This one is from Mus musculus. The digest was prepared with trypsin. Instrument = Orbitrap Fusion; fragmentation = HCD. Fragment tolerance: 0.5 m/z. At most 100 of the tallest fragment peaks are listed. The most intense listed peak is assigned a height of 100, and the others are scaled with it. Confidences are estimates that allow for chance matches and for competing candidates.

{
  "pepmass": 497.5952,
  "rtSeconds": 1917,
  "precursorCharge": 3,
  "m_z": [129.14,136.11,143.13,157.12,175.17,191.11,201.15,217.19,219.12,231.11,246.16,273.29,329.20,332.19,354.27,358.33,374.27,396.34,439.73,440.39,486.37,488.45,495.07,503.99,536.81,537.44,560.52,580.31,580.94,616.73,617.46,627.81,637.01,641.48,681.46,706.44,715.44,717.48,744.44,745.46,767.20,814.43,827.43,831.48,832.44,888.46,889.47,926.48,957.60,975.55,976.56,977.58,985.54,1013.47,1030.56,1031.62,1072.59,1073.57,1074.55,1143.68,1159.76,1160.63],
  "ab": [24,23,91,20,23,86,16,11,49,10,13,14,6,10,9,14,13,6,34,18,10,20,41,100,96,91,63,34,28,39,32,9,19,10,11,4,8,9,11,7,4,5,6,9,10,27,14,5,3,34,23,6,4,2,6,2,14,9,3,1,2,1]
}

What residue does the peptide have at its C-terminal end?
K = lysine.

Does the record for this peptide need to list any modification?
No, none to report.

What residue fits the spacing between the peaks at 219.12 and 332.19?
The two peaks differ by 113.07; this matches leucine or isoleucine (L/I), residue mass 113.08.

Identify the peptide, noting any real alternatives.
{"SMLSPSGSCGPIKVK": "99%"}

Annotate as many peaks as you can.
y1-H2O at 129.14; a2 at 191.11; b2-H2O at 201.15; b2 at 219.12; y2 at 246.16; b3 at 332.19; y11³⁺ at 358.33; y3 at 374.27; y10²⁺ at 488.45; y11²⁺ at 536.81; y12²⁺ at 580.31; y13²⁺ at 637.01; y6 at 641.48; y7 at 744.44; y7 M+1 at 745.46; y8-NH3 at 814.43; y8 at 831.48; b9-H2O at 832.44; y9 at 888.46; y9 M+1 at 889.47; y10-H2O at 957.60; y10 at 975.55; y10 M+1 at 976.56; y11 at 1072.59; y11 M+1 at 1073.57; y12 at 1159.76; y12 M+1 at 1160.63

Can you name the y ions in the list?
y2, y3, y6, y7, y8, y9, y10, y11, y12 and y13.

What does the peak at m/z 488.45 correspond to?
That's y10²⁺ at m/z 488.45, in other words the last 10 residues (SGSCGPIKVK), charge 2+.

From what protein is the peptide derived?
General transcription factor II-I (Gtf2i, Q9ESZ8), residues 207 to 221.

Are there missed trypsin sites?
1, after K13.